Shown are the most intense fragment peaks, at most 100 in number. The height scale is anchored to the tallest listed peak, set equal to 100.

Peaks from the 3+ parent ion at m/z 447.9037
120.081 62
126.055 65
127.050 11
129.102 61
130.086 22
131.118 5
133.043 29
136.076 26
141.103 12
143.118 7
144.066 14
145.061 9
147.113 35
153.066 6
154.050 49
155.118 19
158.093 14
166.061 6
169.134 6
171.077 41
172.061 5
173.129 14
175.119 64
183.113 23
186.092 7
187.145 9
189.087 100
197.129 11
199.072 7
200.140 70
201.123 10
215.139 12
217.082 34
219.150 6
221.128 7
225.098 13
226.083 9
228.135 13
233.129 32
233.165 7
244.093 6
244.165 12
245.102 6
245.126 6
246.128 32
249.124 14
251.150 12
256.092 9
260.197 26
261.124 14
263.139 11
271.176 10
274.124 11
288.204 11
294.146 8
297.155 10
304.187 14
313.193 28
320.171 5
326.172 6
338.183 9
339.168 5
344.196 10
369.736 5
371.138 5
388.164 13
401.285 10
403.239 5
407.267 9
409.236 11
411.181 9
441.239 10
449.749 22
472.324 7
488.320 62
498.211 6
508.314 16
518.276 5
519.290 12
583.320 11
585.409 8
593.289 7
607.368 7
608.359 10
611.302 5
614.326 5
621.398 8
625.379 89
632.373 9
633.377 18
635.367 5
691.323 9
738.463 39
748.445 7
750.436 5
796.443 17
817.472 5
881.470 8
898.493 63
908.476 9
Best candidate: SENIC(+57.02)IHSIIR 99%
Modified residues: carbamidomethylation on C5
Monoisotopic mass: 1340.6871 Da
Backbone bonds with an ion: 8 of 10
From protein: Conserved domain protein (TDE_2218, Q73KK0)
Position in protein: 262-272
Precursor neutral mass: 1340.689 Da
Order not fixed by the main ion series: S1-E2, N3-I4
Annotated peaks:
ion	m/z
y1	175.119
y2	288.204
y3	401.285
y4	488.320
y5	625.379
y5++	313.193
y6	738.463
y6++	369.736
y7	898.493
y7++	449.749
b2	217.082
y1-NH3	158.093
y2-NH3	271.176
y5-H2O	607.368
y5-H2O++	304.187
y7-NH3	881.470
y7-NH3++	441.239
b2-H2O	199.072
a2	189.087
int(IHS-H2O)	320.171
int(IHS)	338.183
int(NIC(+57.02))	388.164
int(C(+57.02)IH)	411.181
int(C(+57.02)IHS)	498.211
immonium C(cam)	133.043
Probable co-eluting peptide: GSEITFIK, 2+, precursor 447.75. Ions: b2 145.061, y1 147.113, y2 260.197, y3 407.267, y4 508.314, y5 621.398, y6 750.436

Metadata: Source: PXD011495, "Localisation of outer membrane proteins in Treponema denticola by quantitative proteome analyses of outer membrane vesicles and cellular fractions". Taxon: Treponema denticola ATCC 35405. Experimental condition: strain: ATCC 35405. The enzyme used for digestion was trypsin. These are HCD spectra acquired on Q Exactive.